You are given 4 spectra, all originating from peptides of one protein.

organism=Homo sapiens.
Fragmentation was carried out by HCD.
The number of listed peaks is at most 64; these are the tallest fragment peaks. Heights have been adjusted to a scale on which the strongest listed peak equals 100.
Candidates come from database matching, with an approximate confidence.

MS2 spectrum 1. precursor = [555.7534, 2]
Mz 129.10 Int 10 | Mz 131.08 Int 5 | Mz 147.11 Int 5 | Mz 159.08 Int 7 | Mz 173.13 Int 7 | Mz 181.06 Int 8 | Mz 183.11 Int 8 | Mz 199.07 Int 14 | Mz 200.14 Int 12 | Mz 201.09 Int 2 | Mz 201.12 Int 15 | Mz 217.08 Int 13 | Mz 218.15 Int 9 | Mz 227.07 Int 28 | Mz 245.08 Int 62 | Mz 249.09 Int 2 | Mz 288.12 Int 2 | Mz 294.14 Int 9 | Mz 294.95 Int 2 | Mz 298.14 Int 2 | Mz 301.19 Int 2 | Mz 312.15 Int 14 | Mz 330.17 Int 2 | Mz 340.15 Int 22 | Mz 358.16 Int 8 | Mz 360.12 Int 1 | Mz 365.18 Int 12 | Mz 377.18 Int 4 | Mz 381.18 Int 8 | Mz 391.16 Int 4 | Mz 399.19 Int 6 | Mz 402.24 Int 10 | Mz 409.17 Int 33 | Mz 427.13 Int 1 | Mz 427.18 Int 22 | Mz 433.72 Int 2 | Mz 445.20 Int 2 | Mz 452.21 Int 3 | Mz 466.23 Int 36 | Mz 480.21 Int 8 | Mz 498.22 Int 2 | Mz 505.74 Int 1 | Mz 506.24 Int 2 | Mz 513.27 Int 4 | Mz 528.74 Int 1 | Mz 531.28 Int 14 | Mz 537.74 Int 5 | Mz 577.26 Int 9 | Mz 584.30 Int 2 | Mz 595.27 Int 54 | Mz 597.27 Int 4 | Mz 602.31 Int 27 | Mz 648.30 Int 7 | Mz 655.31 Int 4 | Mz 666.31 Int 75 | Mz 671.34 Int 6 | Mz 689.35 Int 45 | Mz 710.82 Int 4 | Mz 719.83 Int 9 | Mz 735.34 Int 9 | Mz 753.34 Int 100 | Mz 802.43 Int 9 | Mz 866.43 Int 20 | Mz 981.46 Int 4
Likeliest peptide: EDLSAETM(+15.99)AK
How sure: very strong
Fragment ions: 129.10: y1-H2O, 131.08: SA-CO internal, 147.11: y1, 159.08: SA internal, 200.14: y2-H2O, 201.09: AE internal, 201.12: y2-NH3, 217.08: a2, 218.15: y2, 227.07: b2-H2O, 245.08: b2, 249.09: TM(+15.99) internal, 288.12: SAE internal, 298.14: y5^2, 301.19: y3-CH4SO, 330.17: a3, 340.15: b3-H2O, 358.16: b3, 365.18: y3, 377.18: y7^2, 402.24: y4-CH4SO, 427.18: b4-H2O, 433.72: y8^2, 445.20: b4, 466.23: y4, 498.22: b5-H2O, 531.28: y5-CH4SO, 577.26: y5-H2O, 595.27: y5, 602.31: y6-CH4SO, 648.30: y6-H2O, 666.31: y6, 689.35: y7-CH4SO, 735.34: y7-H2O, 753.34: y7, 802.43: y8-CH4SO, 866.43: y8, 981.46: y9

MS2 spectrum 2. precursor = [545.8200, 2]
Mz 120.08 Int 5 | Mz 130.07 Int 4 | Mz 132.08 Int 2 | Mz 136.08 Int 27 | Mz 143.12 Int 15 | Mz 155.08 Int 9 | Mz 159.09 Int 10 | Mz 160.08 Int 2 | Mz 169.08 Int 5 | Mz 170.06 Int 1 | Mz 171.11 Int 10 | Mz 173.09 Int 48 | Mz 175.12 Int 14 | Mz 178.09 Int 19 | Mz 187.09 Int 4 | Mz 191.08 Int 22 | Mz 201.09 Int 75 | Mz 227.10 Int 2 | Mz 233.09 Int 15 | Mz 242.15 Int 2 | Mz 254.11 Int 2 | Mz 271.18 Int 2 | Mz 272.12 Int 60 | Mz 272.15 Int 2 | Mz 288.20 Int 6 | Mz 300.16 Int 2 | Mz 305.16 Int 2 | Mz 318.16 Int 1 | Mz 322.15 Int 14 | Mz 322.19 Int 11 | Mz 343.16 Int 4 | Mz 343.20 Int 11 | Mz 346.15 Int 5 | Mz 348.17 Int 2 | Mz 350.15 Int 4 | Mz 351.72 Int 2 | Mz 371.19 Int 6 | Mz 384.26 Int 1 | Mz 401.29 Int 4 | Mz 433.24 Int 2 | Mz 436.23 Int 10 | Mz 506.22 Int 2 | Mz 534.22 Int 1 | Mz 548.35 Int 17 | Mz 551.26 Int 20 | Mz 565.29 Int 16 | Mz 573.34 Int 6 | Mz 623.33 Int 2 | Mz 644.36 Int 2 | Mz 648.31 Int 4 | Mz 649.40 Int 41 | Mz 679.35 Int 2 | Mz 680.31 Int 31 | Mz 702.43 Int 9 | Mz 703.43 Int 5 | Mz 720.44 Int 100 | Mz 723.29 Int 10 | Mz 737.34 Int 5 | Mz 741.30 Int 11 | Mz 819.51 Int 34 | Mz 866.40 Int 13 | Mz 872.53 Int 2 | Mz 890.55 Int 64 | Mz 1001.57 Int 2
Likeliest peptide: AEAVATFLIR
How sure: strong
Fragment ions: 120.08: immonium F, 143.12: AV-CO internal, 171.11: AV internal, 173.09: a2, 175.12: y1, 201.09: b2, 242.15: AVA internal, 254.11: b3-H2O, 271.18: y2-NH3, 272.12: b3, 288.20: y2, 300.16: EAV internal, 343.20: a4, 351.72: y6-H2O^2, 371.19: b4, 384.26: y3-NH3, 401.29: y3, 433.24: ATFL internal, 548.35: y4, 649.40: y5, 702.43: y6-H2O, 720.44: y6, 819.51: y7, 872.53: y8-H2O, 890.55: y8

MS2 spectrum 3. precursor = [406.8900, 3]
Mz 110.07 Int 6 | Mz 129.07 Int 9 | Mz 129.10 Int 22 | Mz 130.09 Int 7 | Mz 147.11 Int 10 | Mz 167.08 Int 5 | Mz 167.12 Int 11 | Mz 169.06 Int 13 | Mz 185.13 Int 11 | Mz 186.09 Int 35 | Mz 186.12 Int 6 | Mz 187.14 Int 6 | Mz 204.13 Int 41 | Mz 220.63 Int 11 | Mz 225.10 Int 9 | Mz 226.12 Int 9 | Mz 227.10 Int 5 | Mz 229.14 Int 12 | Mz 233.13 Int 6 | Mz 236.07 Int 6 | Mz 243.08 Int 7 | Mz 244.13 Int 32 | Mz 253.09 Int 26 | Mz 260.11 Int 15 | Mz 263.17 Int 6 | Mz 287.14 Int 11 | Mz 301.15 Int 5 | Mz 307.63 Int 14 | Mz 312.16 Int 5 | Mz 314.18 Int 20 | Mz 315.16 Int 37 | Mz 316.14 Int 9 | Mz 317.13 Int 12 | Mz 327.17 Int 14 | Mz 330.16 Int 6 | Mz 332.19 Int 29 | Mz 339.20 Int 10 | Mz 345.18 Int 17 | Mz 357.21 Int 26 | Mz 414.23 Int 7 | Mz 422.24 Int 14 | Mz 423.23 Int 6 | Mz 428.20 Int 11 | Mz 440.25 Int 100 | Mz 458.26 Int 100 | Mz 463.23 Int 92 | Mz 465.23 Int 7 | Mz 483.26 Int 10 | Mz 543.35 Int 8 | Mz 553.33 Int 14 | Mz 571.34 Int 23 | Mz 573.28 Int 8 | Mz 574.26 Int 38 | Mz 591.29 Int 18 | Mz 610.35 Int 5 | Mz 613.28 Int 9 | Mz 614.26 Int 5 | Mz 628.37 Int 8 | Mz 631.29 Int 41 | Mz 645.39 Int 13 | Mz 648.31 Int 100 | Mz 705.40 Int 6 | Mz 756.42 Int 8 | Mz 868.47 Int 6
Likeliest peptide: KDLTIGQMQGK
How sure: very strong
Fragment ions: 129.10: y1-H2O, 130.09: y1-NH3, 147.11: y1, 186.09: GQ internal, 186.12: y2-H2O, 204.13: y2, 220.63: b4-H2O^2, 226.12: b2-H2O, 227.10: b2-NH3, 244.13: b2, 260.11: QM internal, 312.16: DLT-H2O internal, 314.18: y3-H2O, 315.16: y3-NH3, 317.13: GQM internal, 330.16: DLT internal, 332.19: y3, 339.20: b3-H2O, 357.21: b3, 440.25: b4-H2O, 458.26: b4, 463.23: y4, 543.35: a5, 553.33: b5-H2O, 571.34: b5, 574.26: y5-NH3, 591.29: y5, 610.35: b6-H2O, 628.37: b6, 631.29: y6-NH3, 648.31: y6, 756.42: b7

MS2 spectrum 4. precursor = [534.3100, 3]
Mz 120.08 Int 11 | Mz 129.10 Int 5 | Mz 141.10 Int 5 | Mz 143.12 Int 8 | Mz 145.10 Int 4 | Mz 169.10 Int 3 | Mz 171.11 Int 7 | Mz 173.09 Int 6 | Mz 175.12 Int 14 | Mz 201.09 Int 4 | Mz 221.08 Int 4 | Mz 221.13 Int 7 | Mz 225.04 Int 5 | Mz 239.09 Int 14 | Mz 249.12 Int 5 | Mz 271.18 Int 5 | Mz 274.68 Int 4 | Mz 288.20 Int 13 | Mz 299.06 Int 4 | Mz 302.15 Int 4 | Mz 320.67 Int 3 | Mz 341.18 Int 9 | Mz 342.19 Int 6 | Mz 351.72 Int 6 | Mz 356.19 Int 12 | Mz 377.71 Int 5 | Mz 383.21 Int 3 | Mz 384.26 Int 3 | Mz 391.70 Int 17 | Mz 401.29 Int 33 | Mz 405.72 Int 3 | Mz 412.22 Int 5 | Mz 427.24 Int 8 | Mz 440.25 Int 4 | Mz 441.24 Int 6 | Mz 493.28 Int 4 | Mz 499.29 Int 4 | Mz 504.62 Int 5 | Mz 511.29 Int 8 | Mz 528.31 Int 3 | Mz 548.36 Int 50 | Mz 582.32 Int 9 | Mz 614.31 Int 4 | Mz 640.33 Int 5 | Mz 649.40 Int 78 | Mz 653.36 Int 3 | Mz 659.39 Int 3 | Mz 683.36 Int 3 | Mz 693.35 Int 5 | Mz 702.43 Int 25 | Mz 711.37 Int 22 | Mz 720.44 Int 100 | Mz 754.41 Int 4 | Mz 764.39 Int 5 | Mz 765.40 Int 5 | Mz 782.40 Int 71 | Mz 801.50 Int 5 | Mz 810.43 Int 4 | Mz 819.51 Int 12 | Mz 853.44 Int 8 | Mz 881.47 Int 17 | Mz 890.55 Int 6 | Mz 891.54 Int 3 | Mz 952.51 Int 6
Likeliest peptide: APDKVAEAVATFLIR
How sure: strong
Fragment ions: 120.08: immonium F, 141.10: a2, 143.12: VA-CO internal, 145.10: AT-CO internal, 169.10: b2, 171.11: VA internal, 173.09: AT internal, 175.12: y1, 201.09: AE internal, 221.13: TF-CO internal, 249.12: TF internal, 271.18: y2-NH3, 274.68: y4^2, 288.20: y2, 341.18: PDK internal, 351.72: y6-H2O^2, 356.19: b7^2, 384.26: y3-NH3, 391.70: b8^2, 401.29: y3, 412.22: b4, 440.25: PDKV internal, 441.24: b9^2, 493.28: b5-H2O, 511.29: b5, 528.31: parent-H2O^3, 548.36: y4, 582.32: b6, 640.33: PDKVAE internal, 649.40: y5, 693.35: b7-H2O, 702.43: y6-H2O, 711.37: b7, 720.44: y6, 754.41: a8, 764.39: b8-H2O, 782.40: b8, 801.50: y7-H2O, 819.51: y7, 881.47: b9, 890.55: y8, 952.51: b10

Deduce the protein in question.
Protein phosphatase methylesterase 1 (PPME1, Q9Y570).

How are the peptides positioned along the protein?
EDLSAETMAK (124-133), KDLTIGQMQGK (328-338), APDKVAEAVATFLIR (355-369), AEAVATFLIR (360-369).

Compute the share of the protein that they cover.
9% of the sequence (36 out of 386 residues).